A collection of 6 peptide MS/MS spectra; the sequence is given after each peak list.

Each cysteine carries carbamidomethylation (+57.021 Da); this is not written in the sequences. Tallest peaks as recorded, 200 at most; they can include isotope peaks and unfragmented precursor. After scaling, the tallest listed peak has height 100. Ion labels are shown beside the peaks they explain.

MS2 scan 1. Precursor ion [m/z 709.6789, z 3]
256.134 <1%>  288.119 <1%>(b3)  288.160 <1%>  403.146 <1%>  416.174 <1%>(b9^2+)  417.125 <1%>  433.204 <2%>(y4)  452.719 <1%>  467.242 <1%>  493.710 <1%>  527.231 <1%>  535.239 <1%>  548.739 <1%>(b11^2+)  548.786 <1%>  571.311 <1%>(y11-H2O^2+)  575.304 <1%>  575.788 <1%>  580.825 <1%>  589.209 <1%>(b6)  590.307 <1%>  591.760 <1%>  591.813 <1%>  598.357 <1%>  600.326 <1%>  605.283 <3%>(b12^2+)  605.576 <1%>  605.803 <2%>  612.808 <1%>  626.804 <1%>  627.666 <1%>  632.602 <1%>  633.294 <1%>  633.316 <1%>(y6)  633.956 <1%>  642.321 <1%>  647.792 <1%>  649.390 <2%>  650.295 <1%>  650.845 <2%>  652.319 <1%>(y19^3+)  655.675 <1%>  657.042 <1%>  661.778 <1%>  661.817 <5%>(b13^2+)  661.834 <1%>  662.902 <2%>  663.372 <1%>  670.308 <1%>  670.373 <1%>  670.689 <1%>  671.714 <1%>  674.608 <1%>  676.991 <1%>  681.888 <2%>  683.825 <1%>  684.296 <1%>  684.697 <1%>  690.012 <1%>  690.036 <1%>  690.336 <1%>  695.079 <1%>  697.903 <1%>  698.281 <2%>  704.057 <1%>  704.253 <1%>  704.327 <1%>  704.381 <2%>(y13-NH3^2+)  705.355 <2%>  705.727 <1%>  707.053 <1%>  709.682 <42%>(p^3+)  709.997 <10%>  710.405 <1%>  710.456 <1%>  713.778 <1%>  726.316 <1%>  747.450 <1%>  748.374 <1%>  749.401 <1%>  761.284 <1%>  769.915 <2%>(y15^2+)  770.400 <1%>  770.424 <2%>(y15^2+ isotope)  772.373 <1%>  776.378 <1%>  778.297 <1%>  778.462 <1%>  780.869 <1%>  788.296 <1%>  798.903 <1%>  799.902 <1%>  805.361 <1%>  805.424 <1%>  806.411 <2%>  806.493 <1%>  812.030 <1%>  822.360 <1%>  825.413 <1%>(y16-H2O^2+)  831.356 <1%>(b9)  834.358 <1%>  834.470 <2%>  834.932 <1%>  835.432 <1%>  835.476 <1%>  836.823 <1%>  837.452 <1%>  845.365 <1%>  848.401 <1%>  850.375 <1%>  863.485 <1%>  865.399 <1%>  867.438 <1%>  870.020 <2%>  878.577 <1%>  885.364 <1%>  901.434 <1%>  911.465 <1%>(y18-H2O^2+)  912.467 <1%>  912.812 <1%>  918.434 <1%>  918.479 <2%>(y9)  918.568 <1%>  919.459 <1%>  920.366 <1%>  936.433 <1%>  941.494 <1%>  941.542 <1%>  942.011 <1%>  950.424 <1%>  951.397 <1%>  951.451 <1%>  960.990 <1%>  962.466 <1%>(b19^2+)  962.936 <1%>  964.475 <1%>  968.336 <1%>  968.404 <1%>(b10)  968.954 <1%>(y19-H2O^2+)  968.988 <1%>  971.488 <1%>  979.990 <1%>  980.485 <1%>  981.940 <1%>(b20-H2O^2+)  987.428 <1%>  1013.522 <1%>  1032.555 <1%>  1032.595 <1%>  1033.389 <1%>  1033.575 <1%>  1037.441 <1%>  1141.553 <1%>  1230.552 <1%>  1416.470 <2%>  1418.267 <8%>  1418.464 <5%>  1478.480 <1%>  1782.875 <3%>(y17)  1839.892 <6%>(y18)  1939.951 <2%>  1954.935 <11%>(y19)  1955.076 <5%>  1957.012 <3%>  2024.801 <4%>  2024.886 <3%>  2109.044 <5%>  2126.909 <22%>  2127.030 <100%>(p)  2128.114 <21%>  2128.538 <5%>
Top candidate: TADGDEGGKHQLITATVNDGK
Estimated probability: 90%
Competing matches: none found
PTMs: none
Bonds covered: 12 of 20
Order taken from the database: T1-A2, D5-E6, G7-K9, T14-A15, T16-V17, N18-D19, G20-K21

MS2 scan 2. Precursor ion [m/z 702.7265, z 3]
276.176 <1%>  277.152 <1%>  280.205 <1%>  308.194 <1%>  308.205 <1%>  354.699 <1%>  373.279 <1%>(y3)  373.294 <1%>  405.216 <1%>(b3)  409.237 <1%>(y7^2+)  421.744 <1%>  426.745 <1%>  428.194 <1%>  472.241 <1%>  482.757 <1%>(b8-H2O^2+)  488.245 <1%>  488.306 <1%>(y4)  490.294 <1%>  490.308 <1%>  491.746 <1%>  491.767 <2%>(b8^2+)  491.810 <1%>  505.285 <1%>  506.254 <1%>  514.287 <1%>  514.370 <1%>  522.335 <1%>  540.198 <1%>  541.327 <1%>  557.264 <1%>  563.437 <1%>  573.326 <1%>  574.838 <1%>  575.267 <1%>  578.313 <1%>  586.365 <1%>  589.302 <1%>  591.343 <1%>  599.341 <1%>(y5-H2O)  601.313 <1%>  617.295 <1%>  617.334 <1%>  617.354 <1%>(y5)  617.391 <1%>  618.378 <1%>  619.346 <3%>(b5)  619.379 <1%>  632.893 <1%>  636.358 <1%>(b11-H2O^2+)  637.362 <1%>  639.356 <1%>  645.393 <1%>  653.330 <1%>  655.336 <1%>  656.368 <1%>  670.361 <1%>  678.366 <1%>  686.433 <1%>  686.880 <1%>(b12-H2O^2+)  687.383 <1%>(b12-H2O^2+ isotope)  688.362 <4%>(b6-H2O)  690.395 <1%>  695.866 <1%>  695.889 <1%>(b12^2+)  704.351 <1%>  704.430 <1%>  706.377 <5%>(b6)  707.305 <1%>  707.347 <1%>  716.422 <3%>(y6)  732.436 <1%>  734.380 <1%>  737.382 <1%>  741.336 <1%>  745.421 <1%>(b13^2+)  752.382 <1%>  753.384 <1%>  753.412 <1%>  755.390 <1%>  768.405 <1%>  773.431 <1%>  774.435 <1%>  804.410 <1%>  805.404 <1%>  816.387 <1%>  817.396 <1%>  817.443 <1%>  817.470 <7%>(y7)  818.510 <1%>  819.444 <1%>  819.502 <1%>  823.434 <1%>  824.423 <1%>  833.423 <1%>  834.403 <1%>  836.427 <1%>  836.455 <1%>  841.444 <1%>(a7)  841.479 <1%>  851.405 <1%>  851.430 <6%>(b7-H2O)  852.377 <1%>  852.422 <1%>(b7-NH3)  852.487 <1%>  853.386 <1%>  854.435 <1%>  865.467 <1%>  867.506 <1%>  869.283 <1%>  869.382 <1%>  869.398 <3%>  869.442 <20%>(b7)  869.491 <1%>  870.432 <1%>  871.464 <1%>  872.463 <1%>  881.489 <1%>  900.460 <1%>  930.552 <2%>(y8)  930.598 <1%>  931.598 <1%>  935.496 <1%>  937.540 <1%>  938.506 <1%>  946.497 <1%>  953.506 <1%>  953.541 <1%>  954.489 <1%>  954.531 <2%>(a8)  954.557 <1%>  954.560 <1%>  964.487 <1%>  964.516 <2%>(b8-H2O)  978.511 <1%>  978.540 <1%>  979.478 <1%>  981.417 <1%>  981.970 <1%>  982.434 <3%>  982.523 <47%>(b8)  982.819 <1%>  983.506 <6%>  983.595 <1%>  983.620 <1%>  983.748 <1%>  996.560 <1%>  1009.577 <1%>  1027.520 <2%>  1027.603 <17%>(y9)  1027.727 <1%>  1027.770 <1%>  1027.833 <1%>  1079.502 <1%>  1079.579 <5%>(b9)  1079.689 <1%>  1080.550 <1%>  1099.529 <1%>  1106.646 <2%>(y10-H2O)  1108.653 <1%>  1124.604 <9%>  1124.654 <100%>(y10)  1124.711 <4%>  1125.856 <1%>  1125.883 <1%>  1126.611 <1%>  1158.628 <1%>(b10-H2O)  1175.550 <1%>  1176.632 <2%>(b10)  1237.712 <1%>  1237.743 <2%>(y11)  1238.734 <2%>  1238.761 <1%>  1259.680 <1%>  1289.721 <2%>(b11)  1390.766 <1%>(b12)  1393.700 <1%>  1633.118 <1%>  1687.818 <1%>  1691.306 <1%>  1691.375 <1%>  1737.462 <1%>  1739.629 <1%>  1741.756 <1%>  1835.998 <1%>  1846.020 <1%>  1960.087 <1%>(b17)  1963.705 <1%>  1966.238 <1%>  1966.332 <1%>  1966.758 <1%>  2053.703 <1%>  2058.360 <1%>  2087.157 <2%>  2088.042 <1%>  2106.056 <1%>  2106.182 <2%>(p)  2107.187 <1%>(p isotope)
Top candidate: KFETLSYLPPLTVEDLLK
Estimated probability: 99%
Competing matches: none found
PTMs: none
Bonds covered: 13 of 17
Order taken from the database: K1-E3, T4-L5

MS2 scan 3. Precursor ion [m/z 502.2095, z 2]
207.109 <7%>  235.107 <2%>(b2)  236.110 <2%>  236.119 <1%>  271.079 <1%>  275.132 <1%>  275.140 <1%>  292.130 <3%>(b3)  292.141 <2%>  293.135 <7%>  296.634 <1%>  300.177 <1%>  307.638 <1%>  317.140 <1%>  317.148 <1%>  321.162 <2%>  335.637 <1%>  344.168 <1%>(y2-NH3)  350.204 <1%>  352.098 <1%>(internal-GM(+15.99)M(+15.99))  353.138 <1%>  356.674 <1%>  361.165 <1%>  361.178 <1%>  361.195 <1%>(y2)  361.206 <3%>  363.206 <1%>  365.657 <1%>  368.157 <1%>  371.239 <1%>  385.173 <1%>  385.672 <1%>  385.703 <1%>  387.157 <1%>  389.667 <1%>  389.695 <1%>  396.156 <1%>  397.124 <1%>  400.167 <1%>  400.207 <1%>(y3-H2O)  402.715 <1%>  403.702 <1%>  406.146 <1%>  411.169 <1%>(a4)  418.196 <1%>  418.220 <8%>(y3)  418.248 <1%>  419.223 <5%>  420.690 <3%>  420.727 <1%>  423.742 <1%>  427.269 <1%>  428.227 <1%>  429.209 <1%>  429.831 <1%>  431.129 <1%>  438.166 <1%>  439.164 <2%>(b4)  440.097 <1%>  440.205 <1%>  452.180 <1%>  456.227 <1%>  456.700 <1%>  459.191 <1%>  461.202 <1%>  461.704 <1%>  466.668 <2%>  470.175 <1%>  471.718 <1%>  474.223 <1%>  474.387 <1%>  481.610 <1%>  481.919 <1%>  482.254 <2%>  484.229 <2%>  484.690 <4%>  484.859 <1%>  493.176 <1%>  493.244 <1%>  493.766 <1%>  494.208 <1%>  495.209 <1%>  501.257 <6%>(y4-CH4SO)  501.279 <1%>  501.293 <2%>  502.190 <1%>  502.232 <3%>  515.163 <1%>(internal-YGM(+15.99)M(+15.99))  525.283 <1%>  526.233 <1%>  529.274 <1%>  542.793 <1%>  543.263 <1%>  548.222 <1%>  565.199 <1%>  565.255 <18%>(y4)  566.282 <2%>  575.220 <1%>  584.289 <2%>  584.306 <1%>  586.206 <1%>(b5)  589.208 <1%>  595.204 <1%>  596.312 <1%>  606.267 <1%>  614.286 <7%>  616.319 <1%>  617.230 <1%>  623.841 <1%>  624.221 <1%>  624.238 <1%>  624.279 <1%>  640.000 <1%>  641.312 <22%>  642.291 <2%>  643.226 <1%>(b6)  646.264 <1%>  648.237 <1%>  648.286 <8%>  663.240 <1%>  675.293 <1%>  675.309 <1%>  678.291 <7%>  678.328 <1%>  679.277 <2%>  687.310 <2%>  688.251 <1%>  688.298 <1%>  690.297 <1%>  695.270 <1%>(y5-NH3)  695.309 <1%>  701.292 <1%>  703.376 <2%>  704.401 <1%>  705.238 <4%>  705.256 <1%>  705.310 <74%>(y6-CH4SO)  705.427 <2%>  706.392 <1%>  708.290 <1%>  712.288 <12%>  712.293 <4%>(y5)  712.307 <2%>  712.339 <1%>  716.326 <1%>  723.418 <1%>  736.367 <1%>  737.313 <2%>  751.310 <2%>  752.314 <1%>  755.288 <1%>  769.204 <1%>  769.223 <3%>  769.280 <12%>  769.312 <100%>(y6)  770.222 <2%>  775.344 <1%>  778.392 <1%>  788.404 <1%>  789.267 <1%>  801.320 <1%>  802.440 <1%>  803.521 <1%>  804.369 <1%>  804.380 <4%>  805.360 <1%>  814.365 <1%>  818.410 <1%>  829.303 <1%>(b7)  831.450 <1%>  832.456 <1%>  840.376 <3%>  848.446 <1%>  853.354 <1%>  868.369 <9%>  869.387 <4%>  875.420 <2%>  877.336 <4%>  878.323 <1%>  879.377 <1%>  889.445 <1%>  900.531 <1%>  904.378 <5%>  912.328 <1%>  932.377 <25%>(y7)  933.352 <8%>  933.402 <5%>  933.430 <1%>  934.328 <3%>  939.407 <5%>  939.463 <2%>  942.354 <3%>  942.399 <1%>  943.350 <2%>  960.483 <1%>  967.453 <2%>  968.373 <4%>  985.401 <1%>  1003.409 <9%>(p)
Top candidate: AYGM(+15.99)M(+15.99)GWR
Estimated probability: 99%
Competing matches: none found
PTMs: oxidation on M4 and oxidation on M5
Bonds covered: 7 of 7
Order taken from the database: none

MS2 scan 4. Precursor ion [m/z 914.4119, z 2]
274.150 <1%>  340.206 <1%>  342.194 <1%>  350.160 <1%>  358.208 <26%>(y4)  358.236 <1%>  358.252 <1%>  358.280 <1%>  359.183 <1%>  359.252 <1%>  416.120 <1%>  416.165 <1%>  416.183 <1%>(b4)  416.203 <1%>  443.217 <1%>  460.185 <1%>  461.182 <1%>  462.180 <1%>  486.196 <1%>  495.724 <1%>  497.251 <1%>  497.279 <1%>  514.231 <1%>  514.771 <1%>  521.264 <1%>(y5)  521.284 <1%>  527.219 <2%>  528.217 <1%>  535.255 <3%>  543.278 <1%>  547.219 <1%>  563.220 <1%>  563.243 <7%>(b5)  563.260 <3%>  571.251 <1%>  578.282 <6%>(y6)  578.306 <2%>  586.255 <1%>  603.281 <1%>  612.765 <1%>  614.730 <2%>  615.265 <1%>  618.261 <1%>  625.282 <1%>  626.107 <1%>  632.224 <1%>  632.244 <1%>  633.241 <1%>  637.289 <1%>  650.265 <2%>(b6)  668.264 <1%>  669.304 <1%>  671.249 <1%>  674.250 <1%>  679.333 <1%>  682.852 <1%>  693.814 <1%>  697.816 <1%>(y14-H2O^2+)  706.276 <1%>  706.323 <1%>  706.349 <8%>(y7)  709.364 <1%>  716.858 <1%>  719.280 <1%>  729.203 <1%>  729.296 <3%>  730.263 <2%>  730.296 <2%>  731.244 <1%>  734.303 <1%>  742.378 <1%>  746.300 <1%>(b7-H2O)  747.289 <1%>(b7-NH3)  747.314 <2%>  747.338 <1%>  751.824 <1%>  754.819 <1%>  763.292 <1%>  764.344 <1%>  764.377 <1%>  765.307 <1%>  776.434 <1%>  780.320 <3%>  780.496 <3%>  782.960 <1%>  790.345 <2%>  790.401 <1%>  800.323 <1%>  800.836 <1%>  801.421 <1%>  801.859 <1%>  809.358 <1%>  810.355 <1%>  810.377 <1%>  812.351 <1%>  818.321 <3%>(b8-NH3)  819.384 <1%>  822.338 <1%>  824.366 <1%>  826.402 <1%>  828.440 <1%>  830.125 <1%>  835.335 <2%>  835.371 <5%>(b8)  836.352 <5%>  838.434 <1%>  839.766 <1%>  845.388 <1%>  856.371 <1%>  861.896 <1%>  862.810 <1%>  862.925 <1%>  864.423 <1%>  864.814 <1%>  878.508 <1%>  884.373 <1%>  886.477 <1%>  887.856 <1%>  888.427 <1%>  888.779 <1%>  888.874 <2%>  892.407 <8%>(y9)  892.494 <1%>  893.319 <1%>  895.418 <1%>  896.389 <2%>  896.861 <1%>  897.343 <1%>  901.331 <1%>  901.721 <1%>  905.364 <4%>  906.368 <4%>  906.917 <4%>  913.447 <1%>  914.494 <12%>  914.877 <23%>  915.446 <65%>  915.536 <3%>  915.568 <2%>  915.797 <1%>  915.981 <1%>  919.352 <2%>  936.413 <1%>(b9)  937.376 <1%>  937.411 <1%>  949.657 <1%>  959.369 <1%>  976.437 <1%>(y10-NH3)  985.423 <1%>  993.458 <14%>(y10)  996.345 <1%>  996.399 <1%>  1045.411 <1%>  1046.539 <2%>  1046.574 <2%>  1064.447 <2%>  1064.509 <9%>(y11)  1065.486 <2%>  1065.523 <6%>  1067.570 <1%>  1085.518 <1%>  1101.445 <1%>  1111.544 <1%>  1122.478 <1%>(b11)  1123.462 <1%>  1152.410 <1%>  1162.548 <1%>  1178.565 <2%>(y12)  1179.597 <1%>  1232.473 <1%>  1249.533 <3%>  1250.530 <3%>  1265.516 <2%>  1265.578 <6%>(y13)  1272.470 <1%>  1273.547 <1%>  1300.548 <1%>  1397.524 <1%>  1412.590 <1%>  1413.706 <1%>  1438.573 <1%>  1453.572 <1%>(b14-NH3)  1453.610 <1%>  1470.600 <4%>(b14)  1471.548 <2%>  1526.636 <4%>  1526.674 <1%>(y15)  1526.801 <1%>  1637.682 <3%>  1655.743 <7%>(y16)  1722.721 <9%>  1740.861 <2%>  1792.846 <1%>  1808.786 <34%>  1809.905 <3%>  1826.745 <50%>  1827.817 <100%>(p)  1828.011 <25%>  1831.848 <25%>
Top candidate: TAENFSNATGEQGYPGGK
Estimated probability: 99%
Competing matches: none found
PTMs: none
Bonds covered: 12 of 17
Order taken from the database: T1-A2, G10-E11, P15-K18

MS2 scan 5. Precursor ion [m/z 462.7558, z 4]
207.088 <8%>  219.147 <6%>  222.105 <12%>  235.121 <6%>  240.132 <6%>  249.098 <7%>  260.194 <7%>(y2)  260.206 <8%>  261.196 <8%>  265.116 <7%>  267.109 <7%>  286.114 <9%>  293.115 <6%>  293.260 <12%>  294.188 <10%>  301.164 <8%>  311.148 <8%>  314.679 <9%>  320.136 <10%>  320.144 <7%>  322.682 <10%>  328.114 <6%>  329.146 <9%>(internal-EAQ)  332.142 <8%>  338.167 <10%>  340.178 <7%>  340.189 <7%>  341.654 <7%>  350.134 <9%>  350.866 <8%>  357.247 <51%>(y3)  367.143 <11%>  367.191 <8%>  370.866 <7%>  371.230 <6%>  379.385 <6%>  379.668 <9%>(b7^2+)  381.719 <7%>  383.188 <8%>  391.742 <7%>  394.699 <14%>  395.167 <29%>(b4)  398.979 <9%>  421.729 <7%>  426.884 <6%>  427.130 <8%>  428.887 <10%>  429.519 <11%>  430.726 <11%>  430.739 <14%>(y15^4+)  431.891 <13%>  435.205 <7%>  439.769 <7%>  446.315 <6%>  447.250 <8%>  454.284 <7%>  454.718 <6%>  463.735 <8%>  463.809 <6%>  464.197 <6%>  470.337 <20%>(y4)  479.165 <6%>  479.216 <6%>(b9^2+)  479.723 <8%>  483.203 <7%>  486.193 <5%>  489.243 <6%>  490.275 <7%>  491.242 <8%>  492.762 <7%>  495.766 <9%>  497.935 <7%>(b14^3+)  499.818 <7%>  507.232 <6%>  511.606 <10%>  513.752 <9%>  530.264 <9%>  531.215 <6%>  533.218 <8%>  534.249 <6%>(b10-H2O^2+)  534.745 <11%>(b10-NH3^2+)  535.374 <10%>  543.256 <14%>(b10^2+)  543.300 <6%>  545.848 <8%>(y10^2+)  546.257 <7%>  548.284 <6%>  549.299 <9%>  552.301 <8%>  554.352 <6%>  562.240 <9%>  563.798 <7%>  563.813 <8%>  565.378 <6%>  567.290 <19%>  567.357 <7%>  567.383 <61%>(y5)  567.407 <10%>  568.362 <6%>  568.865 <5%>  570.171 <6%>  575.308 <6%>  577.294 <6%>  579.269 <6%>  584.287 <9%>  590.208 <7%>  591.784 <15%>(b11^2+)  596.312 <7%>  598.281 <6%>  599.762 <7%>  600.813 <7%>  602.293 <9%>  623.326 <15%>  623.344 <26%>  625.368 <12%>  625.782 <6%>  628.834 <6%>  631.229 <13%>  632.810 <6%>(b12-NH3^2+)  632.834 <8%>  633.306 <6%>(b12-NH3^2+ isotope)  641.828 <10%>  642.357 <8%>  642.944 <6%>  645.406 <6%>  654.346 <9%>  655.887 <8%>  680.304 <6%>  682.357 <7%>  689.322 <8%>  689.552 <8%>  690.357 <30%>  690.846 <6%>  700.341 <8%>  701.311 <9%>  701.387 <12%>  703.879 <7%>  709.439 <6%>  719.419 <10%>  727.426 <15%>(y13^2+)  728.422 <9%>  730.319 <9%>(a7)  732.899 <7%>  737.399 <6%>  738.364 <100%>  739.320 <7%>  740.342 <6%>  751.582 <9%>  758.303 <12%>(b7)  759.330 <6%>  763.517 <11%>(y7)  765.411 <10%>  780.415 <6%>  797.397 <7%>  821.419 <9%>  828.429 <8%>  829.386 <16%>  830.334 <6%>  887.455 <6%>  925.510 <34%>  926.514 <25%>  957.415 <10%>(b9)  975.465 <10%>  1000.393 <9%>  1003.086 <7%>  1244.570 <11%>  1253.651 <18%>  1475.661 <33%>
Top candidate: GAEHPHEAQKPVPLPIK
Estimated probability: 99%
Competing matches: none found
PTMs: none
Bonds covered: 10 of 16
Order taken from the database: G1-A2, E3-H4, P5-E7, A8-Q9, I16-K17

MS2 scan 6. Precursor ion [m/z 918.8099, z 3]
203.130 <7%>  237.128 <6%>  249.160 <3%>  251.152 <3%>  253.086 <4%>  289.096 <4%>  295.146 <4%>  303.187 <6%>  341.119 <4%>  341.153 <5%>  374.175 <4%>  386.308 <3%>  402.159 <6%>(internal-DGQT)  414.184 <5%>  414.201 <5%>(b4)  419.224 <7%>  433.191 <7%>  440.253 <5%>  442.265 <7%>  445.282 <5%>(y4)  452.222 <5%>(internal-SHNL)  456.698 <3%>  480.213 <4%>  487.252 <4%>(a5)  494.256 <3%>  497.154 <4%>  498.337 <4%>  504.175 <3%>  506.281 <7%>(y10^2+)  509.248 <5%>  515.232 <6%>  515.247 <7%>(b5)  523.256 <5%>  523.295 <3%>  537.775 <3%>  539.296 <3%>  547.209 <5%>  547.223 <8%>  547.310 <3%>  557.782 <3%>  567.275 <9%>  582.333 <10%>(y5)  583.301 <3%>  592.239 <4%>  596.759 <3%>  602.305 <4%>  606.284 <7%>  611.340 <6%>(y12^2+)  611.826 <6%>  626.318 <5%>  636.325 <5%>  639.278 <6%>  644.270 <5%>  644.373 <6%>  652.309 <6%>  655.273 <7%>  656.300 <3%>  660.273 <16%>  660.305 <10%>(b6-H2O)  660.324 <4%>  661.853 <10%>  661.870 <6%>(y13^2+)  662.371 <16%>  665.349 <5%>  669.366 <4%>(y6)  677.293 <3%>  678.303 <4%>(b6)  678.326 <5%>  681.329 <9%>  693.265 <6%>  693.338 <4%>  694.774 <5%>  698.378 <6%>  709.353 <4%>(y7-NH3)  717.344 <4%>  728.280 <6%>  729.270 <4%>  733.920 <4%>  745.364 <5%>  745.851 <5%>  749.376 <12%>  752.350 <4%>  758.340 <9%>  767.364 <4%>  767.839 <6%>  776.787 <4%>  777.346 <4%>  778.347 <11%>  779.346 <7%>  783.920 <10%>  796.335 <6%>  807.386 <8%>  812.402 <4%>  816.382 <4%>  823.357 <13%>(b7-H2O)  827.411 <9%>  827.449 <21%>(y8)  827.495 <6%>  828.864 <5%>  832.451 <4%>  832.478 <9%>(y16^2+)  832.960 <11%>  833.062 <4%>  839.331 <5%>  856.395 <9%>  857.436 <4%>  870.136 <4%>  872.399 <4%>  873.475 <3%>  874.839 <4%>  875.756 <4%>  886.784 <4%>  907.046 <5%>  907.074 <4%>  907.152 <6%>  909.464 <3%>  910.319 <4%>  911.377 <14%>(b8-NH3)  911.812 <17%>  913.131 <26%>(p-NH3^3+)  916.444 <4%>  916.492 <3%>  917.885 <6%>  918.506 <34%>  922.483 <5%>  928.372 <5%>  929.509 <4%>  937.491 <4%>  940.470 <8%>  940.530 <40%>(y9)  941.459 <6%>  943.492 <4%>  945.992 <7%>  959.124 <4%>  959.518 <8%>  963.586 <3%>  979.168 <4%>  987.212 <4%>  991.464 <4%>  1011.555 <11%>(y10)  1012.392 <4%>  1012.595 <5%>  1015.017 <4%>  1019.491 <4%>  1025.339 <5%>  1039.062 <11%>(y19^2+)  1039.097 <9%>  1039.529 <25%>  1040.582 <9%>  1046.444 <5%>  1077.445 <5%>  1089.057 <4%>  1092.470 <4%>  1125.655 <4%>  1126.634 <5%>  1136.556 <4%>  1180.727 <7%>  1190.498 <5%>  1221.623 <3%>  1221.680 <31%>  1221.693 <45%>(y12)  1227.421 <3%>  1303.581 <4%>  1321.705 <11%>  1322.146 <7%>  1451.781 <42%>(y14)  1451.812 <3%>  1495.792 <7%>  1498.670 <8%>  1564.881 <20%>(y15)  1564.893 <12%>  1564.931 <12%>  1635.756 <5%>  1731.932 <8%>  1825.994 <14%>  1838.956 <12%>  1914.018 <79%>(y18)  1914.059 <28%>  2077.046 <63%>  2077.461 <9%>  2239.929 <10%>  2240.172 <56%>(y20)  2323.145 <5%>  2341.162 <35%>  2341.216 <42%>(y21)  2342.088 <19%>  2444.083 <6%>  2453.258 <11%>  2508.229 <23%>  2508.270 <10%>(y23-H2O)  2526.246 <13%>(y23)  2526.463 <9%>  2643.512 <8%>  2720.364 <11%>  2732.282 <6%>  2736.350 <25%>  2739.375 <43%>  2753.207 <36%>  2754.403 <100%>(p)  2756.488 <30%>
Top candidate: IDGQTYYSYVLETPLALTGSHNLAK
Estimated probability: 99%
Competing matches: none found
PTMs: none
Bonds covered: 16 of 24
Order taken from the database: I1-D2, G3-Q4, S8-Y9, P14-L15, T18-G19, N22-K25

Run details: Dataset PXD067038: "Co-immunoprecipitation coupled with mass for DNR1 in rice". The sample originates from Oryza sativa. Sample details: strain: Zhonghua 11; genotype: pAct::DNR1-Flag transgenic; treatment: anti-Flag co-immunoprecipitation of DNR1-Flag; extract: anti-Flag immunoprecipitate, gel band. enzyme=trypsin. Peptides were fragmented with CID and the spectra were recorded on autoflex.